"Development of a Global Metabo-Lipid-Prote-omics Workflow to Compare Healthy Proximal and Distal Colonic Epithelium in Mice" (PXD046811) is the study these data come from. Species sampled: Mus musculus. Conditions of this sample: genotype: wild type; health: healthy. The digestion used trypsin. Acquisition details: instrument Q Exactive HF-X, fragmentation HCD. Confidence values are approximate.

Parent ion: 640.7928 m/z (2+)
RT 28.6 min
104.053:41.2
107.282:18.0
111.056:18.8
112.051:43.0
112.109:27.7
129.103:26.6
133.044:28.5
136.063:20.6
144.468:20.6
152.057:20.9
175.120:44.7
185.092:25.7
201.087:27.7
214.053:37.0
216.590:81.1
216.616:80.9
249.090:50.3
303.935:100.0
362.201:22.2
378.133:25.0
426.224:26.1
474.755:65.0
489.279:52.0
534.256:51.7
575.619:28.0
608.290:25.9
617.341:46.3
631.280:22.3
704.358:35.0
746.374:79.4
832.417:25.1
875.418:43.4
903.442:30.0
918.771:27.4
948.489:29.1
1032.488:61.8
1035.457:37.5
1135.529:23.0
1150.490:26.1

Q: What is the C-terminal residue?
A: That is lysine (K).

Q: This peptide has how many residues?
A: A total of 13 residues.

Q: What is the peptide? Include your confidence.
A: TM[Oxidation]EAQAVGDASGK
Chance of being right: 99%

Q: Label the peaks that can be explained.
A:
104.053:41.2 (immonium M)
107.282:18.0 (unknown)
111.056:18.8 (unknown)
112.051:43.0 (unknown)
112.109:27.7 (unknown)
129.103:26.6 (y1-H2O)
133.044:28.5 (unknown)
136.063:20.6 (unknown)
144.468:20.6 (unknown)
152.057:20.9 (unknown)
175.120:44.7 (unknown)
185.092:25.7 (b2-CH4SO)
201.087:27.7 (unknown)
214.053:37.0 (unknown)
216.590:81.1 (unknown)
216.616:80.9 (unknown)
249.090:50.3 (b2)
303.935:100.0 (unknown)
362.201:22.2 (y4)
378.133:25.0 (b3)
426.224:26.1 (unknown)
474.755:65.0 (unknown)
489.279:52.0 (unknown)
534.256:51.7 (y6)
575.619:28.0 (unknown)
608.290:25.9 (unknown)
617.341:46.3 (unknown)
631.280:22.3 (unknown)
704.358:35.0 (y8)
746.374:79.4 (unknown)
832.417:25.1 (y9)
875.418:43.4 (unknown)
903.442:30.0 (y10)
918.771:27.4 (unknown)
948.489:29.1 (unknown)
1032.488:61.8 (y11)
1035.457:37.5 (unknown)
1135.529:23.0 (unknown)
1150.490:26.1 (unknown)

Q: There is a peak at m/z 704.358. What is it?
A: The ion y8 accounts for m/z 704.358: the last 8 residues (AVGDASGK), charge 1+.

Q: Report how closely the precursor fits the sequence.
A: Taking 640.7930 as the calculated m/z, the error equals -0.3 ppm.